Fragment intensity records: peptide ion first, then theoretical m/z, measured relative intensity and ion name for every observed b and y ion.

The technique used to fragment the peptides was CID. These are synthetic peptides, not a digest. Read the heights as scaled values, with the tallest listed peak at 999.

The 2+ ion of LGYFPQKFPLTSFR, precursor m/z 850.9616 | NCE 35
322.187 10 y(2)+
334.176 100 b(3)+
409.219 40 y(3)+
481.245 20 b(4)+
498.287 10 y(8)++
510.267 50 y(4)+
562.317 20 y(9)++
578.297 20 b(5)+
610.843 350 y(10)++
623.351 30 y(5)+
684.377 330 y(11)++
690.372 20 b(12)++
706.356 40 b(6)+
720.404 809 y(6)+
765.909 100 y(12)++
794.420 110 y(13)++
834.451 110 b(7)+
867.472 649 y(7)+
981.519 180 b(8)+
995.567 310 y(8)+
1123.626 100 y(9)+
1191.656 30 b(10)+
1220.679 999 y(10)+
1292.704 20 b(11)+
1367.747 30 y(11)+
1526.804 20 b(13)+

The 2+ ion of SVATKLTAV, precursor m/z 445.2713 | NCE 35
187.108 300 b(2)+
189.123 30 y(2)+
258.145 40 b(3)+
290.171 10 y(3)+
352.221 30 y(7)++
359.193 30 b(4)+
386.732 50 b(8)++
401.755 10 y(8)++
403.255 20 y(4)+
487.287 20 b(5)+
531.350 40 y(5)+
600.372 20 b(6)+
632.398 110 y(6)+
701.419 60 b(7)+
703.435 999 y(7)+
772.456 110 b(8)+

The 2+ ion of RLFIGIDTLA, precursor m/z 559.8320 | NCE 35
203.139 41 y(2)+
304.187 10 y(3)+
417.261 41 b(3)+
419.214 122 y(4)+
458.766 357 b(8)++
515.308 999 b(9)++
530.345 92 b(4)+
532.298 184 y(5)+
587.366 20 b(5)+
589.319 31 y(6)+
700.450 285 b(6)+
702.403 51 y(7)+
815.477 51 b(7)+
849.472 20 y(8)+
916.525 347 b(8)+

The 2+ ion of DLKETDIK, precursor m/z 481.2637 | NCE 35
147.113 50 y(1)+
229.118 20 b(2)+
260.197 829 y(2)+
357.213 20 b(3)+
367.208 160 y(6)++
375.224 20 y(3)+
408.211 10 b(7)++
423.750 579 y(7)++
476.271 30 y(4)+
486.256 20 b(4)+
587.304 140 b(5)+
605.314 120 y(5)+
702.330 999 b(6)+
733.409 100 y(6)+
815.415 30 b(7)+

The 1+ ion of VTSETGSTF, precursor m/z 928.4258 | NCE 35
417.198 67 b(4)+
512.235 644 y(5)+
518.246 222 b(5)+
575.267 400 b(6)+
641.278 178 y(6)+
662.299 377 b(7)+
728.310 621 y(7)+
763.347 999 b(8)+
829.357 67 y(8)+

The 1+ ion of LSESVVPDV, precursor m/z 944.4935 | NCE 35
330.166 112 y(3)+
417.198 10 b(4)+
429.234 204 y(4)+
516.266 133 b(5)+
528.303 20 y(5)+
615.335 999 y(6)+
712.388 31 b(7)+
744.377 10 y(7)+
827.415 82 b(8)+

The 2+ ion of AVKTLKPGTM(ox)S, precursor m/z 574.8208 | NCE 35
253.085 20 y(2)+
299.208 80 b(3)+
354.133 10 y(3)+
400.255 140 b(4)+
425.721 20 y(8)++
448.782 70 b(9)++
489.768 999 y(9)++
508.207 599 y(5)+
513.340 460 b(5)+
522.299 410 b(10)++
539.302 80 y(10)++
636.302 250 y(6)+
641.434 230 b(6)+
749.386 350 y(7)+
850.434 769 y(8)+
896.556 30 b(9)+
978.529 100 y(9)+